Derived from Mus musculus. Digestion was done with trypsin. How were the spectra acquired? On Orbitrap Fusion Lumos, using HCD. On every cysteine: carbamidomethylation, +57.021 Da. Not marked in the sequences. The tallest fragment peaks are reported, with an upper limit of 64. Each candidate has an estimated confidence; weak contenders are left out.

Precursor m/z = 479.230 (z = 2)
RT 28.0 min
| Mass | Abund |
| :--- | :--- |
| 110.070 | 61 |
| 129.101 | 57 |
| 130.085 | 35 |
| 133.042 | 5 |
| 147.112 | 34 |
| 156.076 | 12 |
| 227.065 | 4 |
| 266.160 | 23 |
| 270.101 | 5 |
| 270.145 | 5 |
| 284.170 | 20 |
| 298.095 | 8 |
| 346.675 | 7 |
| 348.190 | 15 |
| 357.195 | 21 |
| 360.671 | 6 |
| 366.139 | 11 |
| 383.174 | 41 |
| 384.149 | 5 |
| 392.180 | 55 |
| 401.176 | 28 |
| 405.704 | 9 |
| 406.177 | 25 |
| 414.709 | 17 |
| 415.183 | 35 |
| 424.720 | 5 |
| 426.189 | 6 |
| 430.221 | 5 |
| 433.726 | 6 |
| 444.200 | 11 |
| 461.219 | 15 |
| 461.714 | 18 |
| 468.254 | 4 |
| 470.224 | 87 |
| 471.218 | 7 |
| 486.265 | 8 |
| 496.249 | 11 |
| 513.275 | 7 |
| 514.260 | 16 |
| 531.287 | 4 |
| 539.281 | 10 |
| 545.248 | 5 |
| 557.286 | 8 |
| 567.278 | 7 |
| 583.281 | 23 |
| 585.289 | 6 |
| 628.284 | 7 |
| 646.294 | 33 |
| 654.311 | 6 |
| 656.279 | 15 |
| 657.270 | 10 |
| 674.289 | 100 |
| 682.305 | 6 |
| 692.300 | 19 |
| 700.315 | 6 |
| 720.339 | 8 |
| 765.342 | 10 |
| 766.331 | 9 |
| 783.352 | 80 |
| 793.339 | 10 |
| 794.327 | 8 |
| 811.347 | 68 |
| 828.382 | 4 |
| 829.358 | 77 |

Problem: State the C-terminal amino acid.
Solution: Lysine [K].

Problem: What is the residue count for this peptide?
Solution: 7 residues long.

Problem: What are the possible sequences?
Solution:
1. EDRLCHK [0.99]

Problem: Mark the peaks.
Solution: 110.070 [H immonium]; 129.101 [y1-H2O]; 130.085 [y1-NH3]; 133.042 [C(cam) immonium]; 147.112 [y1]; 227.065 [b2-H2O]; 266.160 [y2-H2O]; 270.101 [int. CH-CO]; 284.170 [y2]; 298.095 [int. CH]; 357.195 [y5^2]; 384.149 [b3-NH3]; 401.176 [b3]; 405.704 [y6-H2O^2]; 406.177 [b6^2]; 414.709 [y6^2]; 426.189 [y3-H2O]; 430.221 [int. RLC]; 444.200 [y3]; 470.224 [prec-H2O^2]; 486.265 [a4]; 496.249 [b4-H2O]; 514.260 [b4]; 545.248 [int. DRLC]; 557.286 [y4]; 567.278 [int. RLCH]; 646.294 [a5]; 656.279 [b5-H2O]; 674.289 [b5]; 783.352 [a6]; 793.339 [b6-H2O]; 794.327 [b6-NH3]; 811.347 [b6]

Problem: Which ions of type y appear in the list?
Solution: y1, y2, y3, y4, y5 and y6.

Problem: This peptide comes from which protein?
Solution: Glutathione S-transferase class-mu 26 kDa isozyme (P08515, Schistosoma japonicum), residues 134 to 140.

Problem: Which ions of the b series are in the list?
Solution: b3, b4, b5 and b6.

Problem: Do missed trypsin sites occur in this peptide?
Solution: 1 (after R3).